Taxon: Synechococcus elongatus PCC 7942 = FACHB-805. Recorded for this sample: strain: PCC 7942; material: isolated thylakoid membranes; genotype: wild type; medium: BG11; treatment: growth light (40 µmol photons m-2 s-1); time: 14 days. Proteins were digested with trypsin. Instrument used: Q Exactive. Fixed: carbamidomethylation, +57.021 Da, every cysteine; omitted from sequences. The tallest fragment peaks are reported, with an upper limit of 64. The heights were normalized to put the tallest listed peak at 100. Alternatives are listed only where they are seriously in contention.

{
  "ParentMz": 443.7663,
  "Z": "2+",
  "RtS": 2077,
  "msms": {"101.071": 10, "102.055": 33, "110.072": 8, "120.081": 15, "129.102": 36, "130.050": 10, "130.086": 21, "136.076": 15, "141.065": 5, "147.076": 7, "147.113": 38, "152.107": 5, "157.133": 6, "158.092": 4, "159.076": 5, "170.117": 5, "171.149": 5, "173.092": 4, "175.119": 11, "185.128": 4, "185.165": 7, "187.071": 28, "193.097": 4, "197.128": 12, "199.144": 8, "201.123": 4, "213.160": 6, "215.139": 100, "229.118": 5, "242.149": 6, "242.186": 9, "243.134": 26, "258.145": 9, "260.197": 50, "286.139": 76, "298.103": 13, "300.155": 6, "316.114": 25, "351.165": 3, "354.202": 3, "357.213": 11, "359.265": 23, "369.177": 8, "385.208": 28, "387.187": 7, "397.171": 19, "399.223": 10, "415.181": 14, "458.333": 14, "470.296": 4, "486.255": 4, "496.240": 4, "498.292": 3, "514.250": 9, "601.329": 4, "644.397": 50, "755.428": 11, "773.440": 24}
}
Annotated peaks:
y1+ 147.113
y2+ 260.197
y3+ 359.265
y4+ 458.333
y6+ 644.397
y7+ 773.440
b2+ 243.134
b3+ 300.155
y1-H2O+ 129.102
y1-NH3+ 130.086
y2-H2O+ 242.186
y7-H2O+ 755.428
a2+ 215.139
int. EG-CO 159.076
int. VV-CO 171.149
int. VL-CO 185.165
int. EG 187.071
int. VV 199.144
int. EV-CO 201.123
int. VL 213.160
int. EV 229.118
int. GEV 286.139
int. EGE-H2O 298.103
int. EGE 316.114
int. GEVV 385.208
int. EGEV 415.181
imm(E) 102.055
Leading candidate: LEGEVVLK [firm, 99%]
Mods: none
Elemental formula: C40H71N9O13
Monoisotopic mass: 885.5171 Da
Precursor error: +1.0 ppm
Backbone bonds with an ion: 7 of 7
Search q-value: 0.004
Protein's organism: Synechococcus elongatus
Neutral mass: 885.518 Da